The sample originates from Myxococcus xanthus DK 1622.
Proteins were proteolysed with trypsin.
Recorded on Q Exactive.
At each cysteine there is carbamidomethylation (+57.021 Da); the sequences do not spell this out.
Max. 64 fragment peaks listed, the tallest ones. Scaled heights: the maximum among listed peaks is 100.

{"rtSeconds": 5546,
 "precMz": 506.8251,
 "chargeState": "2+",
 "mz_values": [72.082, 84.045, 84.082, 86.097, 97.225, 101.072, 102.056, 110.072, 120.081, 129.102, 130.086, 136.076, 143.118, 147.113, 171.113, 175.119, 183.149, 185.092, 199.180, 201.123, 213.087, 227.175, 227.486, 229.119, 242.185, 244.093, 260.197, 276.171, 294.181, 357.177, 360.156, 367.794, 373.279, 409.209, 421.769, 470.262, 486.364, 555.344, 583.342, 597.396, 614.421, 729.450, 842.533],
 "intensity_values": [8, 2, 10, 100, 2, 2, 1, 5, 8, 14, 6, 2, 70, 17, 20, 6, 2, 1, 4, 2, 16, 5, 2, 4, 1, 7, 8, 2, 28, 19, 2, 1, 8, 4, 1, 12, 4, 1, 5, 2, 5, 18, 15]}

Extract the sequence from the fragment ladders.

Precursor m/z 506.8251, charge 2+, neutral mass 1011.636 Da.

The y-ion series, read from the C-terminus, with a start of 19.018 (water plus a proton):
y1 147.113: +128.095 = K
y2 260.197: +113.084 = L/I
y3 373.279: +113.082 = L/I
y4 486.364: +113.085 = L/I
y5 614.421: +128.057 = Q
y6 729.450: +115.029 = D
y7 842.533: +113.083 = L/I
Gap between the last y ion and the whole peptide (MH+): 170.11 = a gap that may be A + V, or G + L/I (this step gives no order)

The steps fix <gap 170.11>LDQLLLK, where a mass stands for residues that they leave open. L is written for L/I.

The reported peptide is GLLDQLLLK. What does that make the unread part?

GL accounts for the 170.11 gap (calc. 170.106).
Whole peptide: calculated 1011.633 Da, measured 1011.636.

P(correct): 99%
Peaks accounted for:
- y1, 147.113
- y2, 260.197
- y3, 373.279
- y4, 486.364
- y5, 614.421
- y6, 729.450
- y7, 842.533
- y7(2+), 421.769
- b2, 171.113
- y1-H2O, 129.102
- y1-NH3, 130.086
- y2-H2O, 242.185
- y5-NH3, 597.396
- a2, 143.118
- int. LL-CO, 199.180
- int. LD-CO, 201.123
- int. LL, 227.175
- int. LD, 229.119
- int. DQ, 244.093
- int. LDQ, 357.177
- int. LLDQ, 470.262
- imm Q-NH3, 84.045
- imm K-NH3, 84.082
- imm L/I, 86.097
- imm Q, 101.072